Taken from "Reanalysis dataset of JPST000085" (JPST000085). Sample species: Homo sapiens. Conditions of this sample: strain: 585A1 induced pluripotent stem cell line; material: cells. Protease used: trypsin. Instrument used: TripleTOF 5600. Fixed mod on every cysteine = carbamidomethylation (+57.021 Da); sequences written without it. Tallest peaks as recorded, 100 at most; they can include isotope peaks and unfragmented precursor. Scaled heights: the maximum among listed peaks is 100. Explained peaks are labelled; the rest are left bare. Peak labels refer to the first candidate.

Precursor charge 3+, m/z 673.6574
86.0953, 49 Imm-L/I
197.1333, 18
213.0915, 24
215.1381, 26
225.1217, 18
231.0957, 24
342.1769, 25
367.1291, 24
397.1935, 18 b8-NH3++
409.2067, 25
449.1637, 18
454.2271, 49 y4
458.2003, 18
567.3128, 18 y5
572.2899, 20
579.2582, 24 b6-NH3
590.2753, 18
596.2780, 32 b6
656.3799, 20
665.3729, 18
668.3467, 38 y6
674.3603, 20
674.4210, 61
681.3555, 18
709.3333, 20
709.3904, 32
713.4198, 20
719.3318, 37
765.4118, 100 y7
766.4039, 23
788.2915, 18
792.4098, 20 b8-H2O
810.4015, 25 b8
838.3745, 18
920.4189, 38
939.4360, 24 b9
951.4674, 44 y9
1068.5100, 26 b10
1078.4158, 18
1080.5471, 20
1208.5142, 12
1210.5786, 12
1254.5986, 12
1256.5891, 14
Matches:
* THSVNGITEEADPTIYSGK: 0.90
Molecular formula: C86H135N23O33; Intensity explained: 40%; Taxon: Homo sapiens; Precursor neutral mass: 2017.950 Da